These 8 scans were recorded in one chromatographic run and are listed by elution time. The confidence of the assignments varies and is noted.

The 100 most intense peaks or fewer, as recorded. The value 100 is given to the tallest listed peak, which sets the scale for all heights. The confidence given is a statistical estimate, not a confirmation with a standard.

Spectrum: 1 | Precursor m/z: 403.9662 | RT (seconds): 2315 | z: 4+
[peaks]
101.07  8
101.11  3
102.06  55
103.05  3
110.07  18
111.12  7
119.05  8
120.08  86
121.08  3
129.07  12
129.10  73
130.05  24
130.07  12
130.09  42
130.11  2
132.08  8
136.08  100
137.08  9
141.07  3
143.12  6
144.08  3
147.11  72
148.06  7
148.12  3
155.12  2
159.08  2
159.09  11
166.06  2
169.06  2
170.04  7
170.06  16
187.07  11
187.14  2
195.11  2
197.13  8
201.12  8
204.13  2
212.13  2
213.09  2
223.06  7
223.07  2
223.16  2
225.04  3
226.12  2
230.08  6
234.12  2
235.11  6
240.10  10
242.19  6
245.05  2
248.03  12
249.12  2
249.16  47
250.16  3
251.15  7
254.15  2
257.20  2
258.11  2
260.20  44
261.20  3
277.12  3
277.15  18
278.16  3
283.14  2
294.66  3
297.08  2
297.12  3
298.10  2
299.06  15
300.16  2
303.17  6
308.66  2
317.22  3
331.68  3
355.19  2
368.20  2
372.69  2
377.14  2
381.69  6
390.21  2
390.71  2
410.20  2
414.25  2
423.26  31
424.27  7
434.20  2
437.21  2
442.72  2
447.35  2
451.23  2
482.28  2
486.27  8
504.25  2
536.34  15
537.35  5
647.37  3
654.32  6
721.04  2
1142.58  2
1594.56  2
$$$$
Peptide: KKNDFEQGELYLK at M+1
Reliability: 0.98
Ion assignments: 136.08 = immonium Y | 120.08 = immonium F | 129.10 = b2++ | 147.11 = y1+ | 102.06 = immonium E | 249.16 = internal-LY-CO | 260.20 = y2+ | 130.09 = y1-NH3+ | 423.26 = y3+ | 277.15 = internal-LY | 536.34 = y4+ | 187.07 = internal-GE | 240.10 = internal-EQ-H2O | 137.08 = immonium Y isotope | 486.27 = b4+ | 101.07 = immonium Q | 424.27 = y3+ isotope | 381.69 = b6++ | 242.19 = y2-H2O+ | 230.08 = internal-ND | 537.35 = y4+ isotope | 261.20 = y2+ isotope | 121.08 = immonium F isotope | 277.12 = internal-FE | 250.16 = internal-LY-CO isotope | 101.11 = a1+ | 647.37 = y5-H2O+ | 148.12 = y1+ isotope | 278.16 = internal-LY isotope | 257.20 = b2+ | 300.16 = internal-GEL | 169.06 = internal-GE-H2O | 212.13 = y3++ | 372.69 = b6-H2O++ | 437.21 = b7-NH3++ | 159.08 = internal-GE-CO | 308.66 = b5-NH3++ | 258.11 = internal-EQ | 249.12 = internal-FE-CO | 377.14 = internal-NDF

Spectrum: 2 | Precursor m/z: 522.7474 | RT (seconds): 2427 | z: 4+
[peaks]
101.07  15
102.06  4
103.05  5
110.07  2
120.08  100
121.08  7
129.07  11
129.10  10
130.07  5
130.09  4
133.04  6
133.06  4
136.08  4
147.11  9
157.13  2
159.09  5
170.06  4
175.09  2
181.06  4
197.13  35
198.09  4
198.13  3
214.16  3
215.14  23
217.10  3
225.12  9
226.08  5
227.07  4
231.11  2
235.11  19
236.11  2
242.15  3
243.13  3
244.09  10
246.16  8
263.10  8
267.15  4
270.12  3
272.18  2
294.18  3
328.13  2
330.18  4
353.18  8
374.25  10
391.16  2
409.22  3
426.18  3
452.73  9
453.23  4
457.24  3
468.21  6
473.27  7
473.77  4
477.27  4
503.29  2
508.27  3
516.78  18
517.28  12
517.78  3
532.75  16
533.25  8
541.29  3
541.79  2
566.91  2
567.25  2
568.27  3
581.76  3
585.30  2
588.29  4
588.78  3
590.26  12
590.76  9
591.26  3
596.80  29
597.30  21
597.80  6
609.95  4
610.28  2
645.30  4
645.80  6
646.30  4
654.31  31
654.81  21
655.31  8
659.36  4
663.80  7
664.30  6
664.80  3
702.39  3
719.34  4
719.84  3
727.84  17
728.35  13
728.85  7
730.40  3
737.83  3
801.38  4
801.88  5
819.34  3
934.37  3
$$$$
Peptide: EIQDFFDC(cam)SSRAQEARK at M+1
Reliability: 0.99
Ion assignments: 120.08 = immonium F | 654.31 = y11++ | 596.80 = y10++ | 215.14 = a2+ | 654.81 = y11++ isotope | 597.30 = y10++ isotope | 235.11 = internal-DF-CO | 516.78 = y9++ | 727.84 = y12++ | 101.07 = immonium Q | 728.35 = y12++ isotope | 517.28 = y9++ isotope | 374.25 = y3+ | 129.10 = y1-H2O+ | 244.09 = internal-QD | 147.11 = y1+ | 225.12 = b2-H2O+ | 353.18 = b3-H2O+ | 263.10 = internal-DF | 655.31 = y11++ 2nd isotope | 121.08 = immonium F isotope | 473.27 = y8++ | 728.85 = y12++ 2nd isotope | 468.21 = b4-H2O+ | 133.04 = immonium C(cam) | 645.80 = y11-NH3++ | 597.80 = y10++ 2nd isotope | 801.88 = y13++ isotope | 130.09 = y1-NH3+ | 473.77 = y8++ isotope | 801.38 = y13++ | 588.29 = y10-NH3++ | 719.34 = y12-NH3++ | 646.30 = y11-NH3++ isotope | 102.06 = a1+ | 645.30 = y11-H2O++ | 588.78 = y10-NH3++ isotope | 702.39 = y6+ | 242.15 = internal-IQ | 214.16 = internal-IQ-CO | 719.84 = y12-NH3++ isotope | 508.27 = y9-NH3++ | 517.78 = y9++ 2nd isotope | 243.13 = b2+ | 391.16 = internal-QDF | 236.11 = internal-DF-CO isotope | 503.29 = y4+

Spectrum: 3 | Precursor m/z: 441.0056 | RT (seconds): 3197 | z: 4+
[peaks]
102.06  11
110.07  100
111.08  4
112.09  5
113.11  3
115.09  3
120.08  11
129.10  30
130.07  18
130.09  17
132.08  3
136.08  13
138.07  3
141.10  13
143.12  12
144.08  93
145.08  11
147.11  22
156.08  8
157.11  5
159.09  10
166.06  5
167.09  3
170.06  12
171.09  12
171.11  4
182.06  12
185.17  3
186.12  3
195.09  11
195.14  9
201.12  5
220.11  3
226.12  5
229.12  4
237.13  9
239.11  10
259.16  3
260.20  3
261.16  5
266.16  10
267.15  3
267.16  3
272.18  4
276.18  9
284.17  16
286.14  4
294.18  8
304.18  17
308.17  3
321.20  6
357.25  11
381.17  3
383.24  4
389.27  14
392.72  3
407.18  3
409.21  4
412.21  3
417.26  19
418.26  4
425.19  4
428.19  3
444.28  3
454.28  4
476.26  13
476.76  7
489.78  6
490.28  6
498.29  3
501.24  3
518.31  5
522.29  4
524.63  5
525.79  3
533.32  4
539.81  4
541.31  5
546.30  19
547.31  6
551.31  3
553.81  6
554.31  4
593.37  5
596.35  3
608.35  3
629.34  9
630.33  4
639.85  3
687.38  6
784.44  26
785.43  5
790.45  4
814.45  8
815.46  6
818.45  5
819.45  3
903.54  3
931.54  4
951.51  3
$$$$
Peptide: RFIELYRQISAVHK at M+1
Reliability: 0.99
Ion assignments: 110.07 = immonium H | 144.08 = b2-NH3++ | 129.10 = y1-H2O+ | 147.11 = y1+ | 546.30 = b4+ | 417.26 = b3+ | 130.09 = y1-NH3+ | 304.18 = b2+ | 284.17 = y2+ | 389.27 = a3+ | 136.08 = immonium Y | 143.12 = internal-AV-CO | 120.08 = immonium F | 102.06 = immonium E | 266.16 = y2-H2O+ | 237.13 = internal-VH | 276.18 = a2+ | 489.78 = b7++ | 553.81 = b8++ | 547.31 = b4+ isotope | 490.28 = b7++ isotope | 541.31 = y5+ | 518.31 = a4+ | 201.12 = internal-IS | 112.09 = immonium R-NH3 | 418.26 = b3+ isotope | 554.31 = b8++ isotope | 454.28 = y4+ | 111.08 = immonium H isotope | 383.24 = y3+ | 171.11 = internal-AV | 308.17 = internal-AVH | 551.31 = y9++ | 267.16 = y2-H2O+ isotope

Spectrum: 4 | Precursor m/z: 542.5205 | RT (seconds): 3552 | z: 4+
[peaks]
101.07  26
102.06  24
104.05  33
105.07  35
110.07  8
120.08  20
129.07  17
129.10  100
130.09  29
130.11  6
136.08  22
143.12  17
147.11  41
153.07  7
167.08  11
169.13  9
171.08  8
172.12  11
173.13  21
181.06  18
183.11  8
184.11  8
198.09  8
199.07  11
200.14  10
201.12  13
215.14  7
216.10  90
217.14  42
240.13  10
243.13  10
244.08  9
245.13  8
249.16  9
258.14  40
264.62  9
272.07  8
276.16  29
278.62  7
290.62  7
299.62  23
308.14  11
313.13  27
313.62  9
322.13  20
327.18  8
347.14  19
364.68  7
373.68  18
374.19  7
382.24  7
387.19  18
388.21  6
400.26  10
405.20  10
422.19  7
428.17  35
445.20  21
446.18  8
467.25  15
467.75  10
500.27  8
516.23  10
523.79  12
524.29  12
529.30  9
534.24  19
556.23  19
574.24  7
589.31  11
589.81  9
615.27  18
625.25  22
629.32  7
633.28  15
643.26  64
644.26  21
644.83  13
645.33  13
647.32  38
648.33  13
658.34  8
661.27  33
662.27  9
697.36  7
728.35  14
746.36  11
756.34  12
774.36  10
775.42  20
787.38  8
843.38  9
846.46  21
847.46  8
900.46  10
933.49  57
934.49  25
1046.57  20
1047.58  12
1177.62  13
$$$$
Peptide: EC(cam)RQSLSQMLSAKLEEEK at M+1
Reliability: 0.99
Ion assignments: 129.10 = y1-H2O+ | 216.10 = internal-QS | 643.26 = b5-H2O+ | 933.49 = y8+ | 217.14 = internal-ML-CO | 147.11 = y1+ | 258.14 = y2-H2O+ | 647.32 = y5+ | 428.17 = b3-H2O+ | 104.05 = immonium M | 661.27 = b5+ | 130.09 = y1-NH3+ | 276.16 = y2+ | 101.07 = immonium Q | 934.49 = y8+ isotope | 102.06 = a1+ | 644.26 = b5-H2O+ isotope | 173.13 = internal-SL-CO | 445.20 = internal-C(cam)RQ | 846.46 = y7+ | 322.13 = b5-H2O++ | 1046.57 = y9+ | 775.42 = y6+ | 347.14 = internal-SQM | 534.24 = y4+ | 556.23 = b4-H2O+ | 387.19 = y3-H2O+ | 467.25 = y8++ | 633.28 = a5+ | 645.33 = y11-NH3++ isotope | 1177.62 = y10+ | 648.33 = y5+ isotope | 201.12 = internal-SL | 644.83 = y11-NH3++ | 756.34 = b6-H2O+ | 523.79 = y9++ | 1047.58 = y9+ isotope | 524.29 = y9++ isotope | 746.36 = a6+ | 589.31 = y10++ | 774.36 = b6+ | 467.75 = y8++ isotope | 400.26 = internal-LSAK | 243.13 = internal-LE | 516.23 = y4-H2O+ | 200.14 = internal-AK | 405.20 = y3+ | 843.38 = b7-H2O+ | 589.81 = y10++ isotope | 662.27 = b5+ isotope | 245.13 = internal-ML | 272.07 = b2-H2O+ | 847.46 = y7+ isotope | 198.09 = internal-QS-H2O | 183.11 = internal-SL-H2O | 500.27 = internal-KLEE | 446.18 = b3+ | 629.32 = y5-H2O+ | 422.19 = b7-H2O++ | 278.62 = b4-H2O++ | 215.14 = internal-LE-CO | 574.24 = b4+ | 388.21 = y6++ | 130.11 = y1-H2O+ isotope

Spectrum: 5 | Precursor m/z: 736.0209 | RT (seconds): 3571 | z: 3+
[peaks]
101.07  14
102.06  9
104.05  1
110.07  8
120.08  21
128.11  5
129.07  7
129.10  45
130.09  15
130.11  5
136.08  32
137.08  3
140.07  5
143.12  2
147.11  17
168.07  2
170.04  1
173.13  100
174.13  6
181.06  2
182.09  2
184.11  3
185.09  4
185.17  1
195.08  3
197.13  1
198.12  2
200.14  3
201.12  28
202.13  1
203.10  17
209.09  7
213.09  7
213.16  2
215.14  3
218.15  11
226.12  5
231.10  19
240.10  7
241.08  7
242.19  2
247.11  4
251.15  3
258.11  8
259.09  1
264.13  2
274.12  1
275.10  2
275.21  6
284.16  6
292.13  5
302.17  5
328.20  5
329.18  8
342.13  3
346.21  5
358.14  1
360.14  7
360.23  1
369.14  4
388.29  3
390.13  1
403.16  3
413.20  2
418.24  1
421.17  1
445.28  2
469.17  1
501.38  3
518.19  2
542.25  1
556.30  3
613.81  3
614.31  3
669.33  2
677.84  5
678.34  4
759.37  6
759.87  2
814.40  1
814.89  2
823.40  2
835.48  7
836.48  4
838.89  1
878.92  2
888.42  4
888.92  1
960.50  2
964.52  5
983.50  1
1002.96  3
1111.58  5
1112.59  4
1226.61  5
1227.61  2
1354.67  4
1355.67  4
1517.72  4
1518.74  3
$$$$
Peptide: SLTEEQYQDFEARYVQAK at M+1
Reliability: 0.99
Ion assignments: 173.13 = a2+ | 129.10 = y1-H2O+ | 136.08 = immonium Y | 201.12 = b2+ | 120.08 = immonium F | 231.10 = internal-TE | 147.11 = y1+ | 203.10 = internal-TE-CO | 130.09 = y1-NH3+ | 101.07 = immonium Q | 218.15 = y2+ | 102.06 = immonium E | 329.18 = y3-NH3+ | 258.11 = internal-EQ | 360.14 = internal-TEE | 213.09 = internal-TE-H2O | 240.10 = internal-EQ-H2O | 241.08 = internal-EE-H2O | 835.48 = y7+ | 284.16 = b3-H2O+ | 759.37 = y12++ | 174.13 = a2+ isotope | 964.52 = y8+ | 1226.61 = y10+ | 328.20 = y3-H2O+ | 346.21 = y3+ | 292.13 = internal-QY | 130.11 = y1-H2O+ isotope | 1111.58 = y9+ | 302.17 = b3+ | 677.84 = y11++ | 1355.67 = y11+ isotope | 1112.59 = y9+ isotope | 836.48 = y7+ isotope | 678.34 = y11++ isotope | 1354.67 = y11+ | 556.30 = y9++ | 200.14 = y2-H2O+ | 403.16 = internal-EQY-H2O | 613.81 = y10++ | 1002.96 = y16++ | 137.08 = immonium Y isotope | 614.31 = y10++ isotope | 342.13 = internal-TEE-H2O | 215.14 = internal-LT | 1227.61 = y10+ isotope | 669.33 = y11-NH3++ | 759.87 = y12++ isotope | 814.89 = y13-NH3++ | 413.20 = b4-H2O+ | 264.13 = internal-QY-CO | 823.40 = y13++ | 878.92 = y14-H2O++ | 445.28 = y4+ | 814.40 = y13-H2O++ | 197.13 = internal-LT-H2O | 542.25 = b5-H2O+ | 421.17 = internal-EQY | 259.09 = internal-EE | 418.24 = y7++ | 202.13 = b2+ isotope

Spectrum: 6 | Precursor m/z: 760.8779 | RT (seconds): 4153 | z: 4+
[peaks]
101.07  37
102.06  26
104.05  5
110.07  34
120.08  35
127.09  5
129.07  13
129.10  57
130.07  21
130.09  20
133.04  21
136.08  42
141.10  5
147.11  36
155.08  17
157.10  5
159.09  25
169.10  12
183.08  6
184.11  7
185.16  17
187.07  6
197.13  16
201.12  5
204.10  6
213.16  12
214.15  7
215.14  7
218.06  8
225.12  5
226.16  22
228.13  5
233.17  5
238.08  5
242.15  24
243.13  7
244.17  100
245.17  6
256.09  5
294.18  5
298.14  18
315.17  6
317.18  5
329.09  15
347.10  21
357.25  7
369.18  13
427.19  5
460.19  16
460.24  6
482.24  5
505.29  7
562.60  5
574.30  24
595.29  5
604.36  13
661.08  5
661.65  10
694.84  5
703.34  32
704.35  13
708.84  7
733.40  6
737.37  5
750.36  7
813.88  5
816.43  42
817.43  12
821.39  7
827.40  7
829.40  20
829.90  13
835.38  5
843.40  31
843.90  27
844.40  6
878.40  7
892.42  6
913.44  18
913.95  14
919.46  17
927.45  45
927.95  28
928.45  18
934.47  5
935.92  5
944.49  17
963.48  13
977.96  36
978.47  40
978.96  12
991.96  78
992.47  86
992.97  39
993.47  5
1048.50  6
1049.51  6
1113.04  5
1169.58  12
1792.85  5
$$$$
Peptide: INHSDQSRNRYAGWPAEIQIEGC(cam)IPK at M+1
Reliability: 0.90
Ion assignments: 244.17 = y2+ | 992.47 = b17++ isotope | 991.96 = b17++ | 129.10 = y1-H2O+ | 927.45 = b16++ | 816.43 = y7+ | 136.08 = immonium Y | 992.97 = b17++ 2nd isotope | 101.07 = immonium Q | 147.11 = y1+ | 110.07 = immonium H | 703.34 = y6+ | 843.40 = b14++ | 927.95 = b16++ isotope | 843.90 = b14++ isotope | 102.06 = immonium E | 159.09 = immonium W | 242.15 = internal-IQ | 574.30 = y5+ | 226.16 = y2-H2O+ | 133.04 = immonium C(cam) | 347.10 = internal-EGC(cam) | 130.09 = y1-NH3+ | 928.45 = b16++ 2nd isotope | 298.14 = internal-PAE | 944.49 = y8+ | 460.19 = internal-IEGC(cam) | 329.09 = internal-EGC(cam)-H2O | 704.35 = y6+ isotope | 129.07 = internal-AG | 169.10 = internal-PA | 1169.58 = y10-NH3+ | 817.43 = y7+ isotope | 661.65 = b17+++ | 218.06 = internal-GC(cam) | 214.15 = internal-IQ-CO | 357.25 = y3+ | 750.36 = b13++ | 215.14 = internal-EI-CO | 243.13 = internal-EI | 844.40 = b14++ 2nd isotope | 245.17 = y2+ isotope | 1048.50 = b18++ | 187.07 = internal-EG | 225.12 = internal-EI-H2O | 993.47 = b17++ 3rd isotope | 562.60 = b14+++ | 228.13 = b2+ | 141.10 = internal-PA-CO

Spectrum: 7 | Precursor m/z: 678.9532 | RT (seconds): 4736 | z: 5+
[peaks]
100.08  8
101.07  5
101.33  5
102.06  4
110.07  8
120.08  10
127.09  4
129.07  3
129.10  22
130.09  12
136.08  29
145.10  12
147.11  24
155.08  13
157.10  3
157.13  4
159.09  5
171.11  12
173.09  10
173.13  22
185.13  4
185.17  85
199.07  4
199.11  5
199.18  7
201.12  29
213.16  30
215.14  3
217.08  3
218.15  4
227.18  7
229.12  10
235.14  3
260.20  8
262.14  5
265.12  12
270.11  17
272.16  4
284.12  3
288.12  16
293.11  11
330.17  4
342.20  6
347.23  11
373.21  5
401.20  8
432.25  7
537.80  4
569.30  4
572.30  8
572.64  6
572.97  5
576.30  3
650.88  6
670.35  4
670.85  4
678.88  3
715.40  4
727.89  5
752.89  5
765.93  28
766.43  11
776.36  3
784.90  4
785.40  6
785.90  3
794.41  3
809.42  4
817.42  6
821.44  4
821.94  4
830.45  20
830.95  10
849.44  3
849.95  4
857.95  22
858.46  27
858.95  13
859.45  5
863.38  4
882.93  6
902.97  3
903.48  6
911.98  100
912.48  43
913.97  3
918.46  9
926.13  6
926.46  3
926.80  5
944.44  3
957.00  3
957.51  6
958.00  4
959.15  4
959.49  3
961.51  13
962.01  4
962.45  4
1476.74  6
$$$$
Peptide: ATDLLVSMRC(cam)LGASPTPGEVQRHLQTHGIDK at M+3
Reliability: 0.90
Ion assignments: 858.46 = y15++ isotope | 147.11 = y1+ | 857.95 = y15++ | 129.10 = y1-H2O+ | 270.11 = b3-H2O+ | 288.12 = b3+ | 155.08 = b2-H2O+ | 858.95 = y15++ 2nd isotope | 130.09 = y1-NH3+ | 145.10 = a2+ | 173.09 = b2+ | 401.20 = b4+ | 110.07 = immonium H | 572.30 = y15+++ | 432.25 = y4+ | 572.64 = y15+++ isotope | 957.51 = y17++ isotope | 373.21 = a4+ | 101.07 = immonium Q | 572.97 = y15+++ 2nd isotope | 262.14 = y2+ | 859.45 = y15++ 3rd isotope | 958.00 = y17++ 2nd isotope | 102.06 = immonium E | 670.35 = y6+ | 809.42 = y14++ | 569.30 = y5+ | 957.00 = y17++ | 849.44 = y15-NH3++

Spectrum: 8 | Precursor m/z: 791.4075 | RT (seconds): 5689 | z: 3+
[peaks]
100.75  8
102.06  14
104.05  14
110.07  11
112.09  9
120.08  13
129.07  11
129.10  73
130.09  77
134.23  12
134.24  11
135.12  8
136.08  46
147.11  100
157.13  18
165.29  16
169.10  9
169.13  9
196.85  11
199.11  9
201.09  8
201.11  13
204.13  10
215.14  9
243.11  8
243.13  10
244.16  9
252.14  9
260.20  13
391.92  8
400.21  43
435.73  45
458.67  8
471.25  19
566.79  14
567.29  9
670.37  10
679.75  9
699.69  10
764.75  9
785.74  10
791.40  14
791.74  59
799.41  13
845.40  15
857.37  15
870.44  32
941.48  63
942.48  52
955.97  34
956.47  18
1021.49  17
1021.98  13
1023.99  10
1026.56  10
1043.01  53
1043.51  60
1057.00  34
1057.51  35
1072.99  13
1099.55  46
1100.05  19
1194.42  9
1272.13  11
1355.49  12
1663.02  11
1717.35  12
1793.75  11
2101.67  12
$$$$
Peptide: (cam)-GQRASLEAAIADAEQRGEMAIK
Reliability: 0.30
Ion assignments: 147.11 = y1+ | 130.09 = y1-NH3+ | 129.10 = y1-H2O+ | 941.48 = b9+ | 942.48 = b9+ isotope | 435.73 = b8++ | 400.21 = b7++ | 1057.51 = b20++ isotope | 1057.00 = b20++ | 955.97 = b18++ | 870.44 = b8+ | 471.25 = b9++ | 956.47 = b18++ isotope | 1021.49 = b19++ | 791.40 = parent+++ | 566.79 = y10++ | 104.05 = immonium M | 102.06 = immonium E | 799.41 = b7+ | 260.20 = y2+ | 670.37 = b6+ | 785.74 = parent-NH3+++ | 243.13 = internal-LE | 567.29 = y10++ isotope | 215.14 = internal-LE-CO | 112.09 = immonium R-NH3 | 243.11 = b2+ | 201.09 = internal-EA

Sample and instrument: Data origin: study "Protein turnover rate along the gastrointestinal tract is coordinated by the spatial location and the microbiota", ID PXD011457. Sample organism: Mus musculus. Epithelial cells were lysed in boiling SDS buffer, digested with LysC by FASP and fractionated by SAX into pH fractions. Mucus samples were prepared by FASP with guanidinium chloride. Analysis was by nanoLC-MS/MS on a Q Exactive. Conditions of this sample: fraction: SAX fraction pH 3. Fragmentation by HCD.